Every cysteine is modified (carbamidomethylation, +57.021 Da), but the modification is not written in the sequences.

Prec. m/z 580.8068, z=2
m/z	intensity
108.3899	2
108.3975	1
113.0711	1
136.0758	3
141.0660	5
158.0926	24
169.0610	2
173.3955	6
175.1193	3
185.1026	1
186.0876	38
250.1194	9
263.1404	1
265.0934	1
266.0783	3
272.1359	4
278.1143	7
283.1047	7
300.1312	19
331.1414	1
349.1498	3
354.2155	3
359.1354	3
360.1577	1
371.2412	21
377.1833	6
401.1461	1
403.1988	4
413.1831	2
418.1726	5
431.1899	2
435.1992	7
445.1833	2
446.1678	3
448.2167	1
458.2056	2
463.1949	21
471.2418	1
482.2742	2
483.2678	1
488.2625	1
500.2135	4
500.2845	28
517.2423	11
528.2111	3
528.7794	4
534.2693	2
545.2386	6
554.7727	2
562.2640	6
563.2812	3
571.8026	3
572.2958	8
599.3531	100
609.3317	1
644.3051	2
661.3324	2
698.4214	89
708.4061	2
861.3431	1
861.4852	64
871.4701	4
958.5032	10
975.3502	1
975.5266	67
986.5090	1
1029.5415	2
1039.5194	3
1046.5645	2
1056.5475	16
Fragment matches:
m/z 175.12: y1 +R
m/z 371.24: y3 +PV
m/z 500.28: y4 +E
m/z 599.35: y5 +V
m/z 698.42: y6 +V
m/z 861.49: y7 +Y
m/z 975.53: y8 +N
m/z 1046.56: y9 +A
m/z 186.09: b2 +NA
m/z 300.13: b3 +N
m/z 463.19: b4 +Y
m/z 562.26: b5 +V
m/z 661.33: b6 +V
m/z 354.22: y3-NH3
m/z 482.27: y4-H2O
m/z 958.50: y8-NH3
m/z 1029.54: y9-NH3
m/z 169.06: b2-NH3
m/z 283.10: b3-NH3
m/z 445.18: b4-H2O
m/z 446.17: b4-NH3
m/z 545.24: b5-NH3
m/z 644.31: b6-NH3
m/z 158.09: a2
m/z 272.14: a3
m/z 435.20: a4
m/z 534.27: a5
m/z 571.80: precursor-H2O^2
m/z 572.30: precursor-NH3^2
m/z 250.12: int. NY-CO
m/z 263.14: int. YV
m/z 278.11: int. NY
m/z 349.15: int. ANY
m/z 377.18: int. NYV
m/z 448.22: int. ANYV
m/z 136.08: imm. Y
Proposed sequence: NANYVVEPVR, 99%
Mods: none | Chemical formula: C51H81N15O16 | Monoisotopic mass: 1159.5986 Da | Mass error: +0.4 ppm | Explained intensity: 85% | Bonds covered: 8 of 9 | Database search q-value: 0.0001 | Source protein: DNA-directed RNA polymerase subunit alpha (rpoA, A0A0D8FWV2) | Residues whose order the peaks leave open: P8-V9

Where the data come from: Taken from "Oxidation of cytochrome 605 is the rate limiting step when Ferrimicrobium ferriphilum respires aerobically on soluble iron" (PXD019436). organism=Ferrimicrobium acidiphilum DSM 19497. Conditions of this sample: run type: fraction series; strain: DSM 19497; material: cells; fraction: basic reverse phase fraction 04. Proteolysis: trypsin. The measurements used Orbitrap Fusion as the mass spectrometer and HCD for fragmentation.